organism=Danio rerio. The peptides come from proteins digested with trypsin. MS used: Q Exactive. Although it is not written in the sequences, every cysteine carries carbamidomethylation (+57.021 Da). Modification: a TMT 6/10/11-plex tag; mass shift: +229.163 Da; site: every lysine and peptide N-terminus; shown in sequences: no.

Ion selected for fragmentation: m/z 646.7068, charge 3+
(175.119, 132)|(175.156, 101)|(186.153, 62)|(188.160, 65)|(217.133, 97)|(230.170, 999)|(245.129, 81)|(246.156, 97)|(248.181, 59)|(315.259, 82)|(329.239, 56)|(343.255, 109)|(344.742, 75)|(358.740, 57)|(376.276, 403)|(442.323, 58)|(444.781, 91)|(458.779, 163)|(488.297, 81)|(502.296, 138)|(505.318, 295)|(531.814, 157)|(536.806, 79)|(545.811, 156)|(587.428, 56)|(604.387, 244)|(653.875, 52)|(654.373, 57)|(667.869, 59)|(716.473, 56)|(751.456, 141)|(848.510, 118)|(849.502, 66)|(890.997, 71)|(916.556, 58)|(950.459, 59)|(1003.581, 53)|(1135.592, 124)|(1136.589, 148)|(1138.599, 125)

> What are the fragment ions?
376.276 [y1+] | 505.318 [y2+] | 604.387 [y3+] | 751.456 [y4+] | 848.510 [y5+] | 587.428 [b1+] | 716.473 [b2+] | 358.740 [b2++] | 916.556 [b4+] | 458.779 [b4++] | 1003.581 [b5+] | 502.296 [b5++] | 545.811 [b6++] | 667.869 [b8++] | 488.297 [y2-NH3+] | 536.806 [b6-H2O++] | 217.133 [int PF-CO] | 245.129 [int PF] | 230.170 [cleaved tag]

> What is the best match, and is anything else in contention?
- KEAESSPFVEK (prob. 0.99)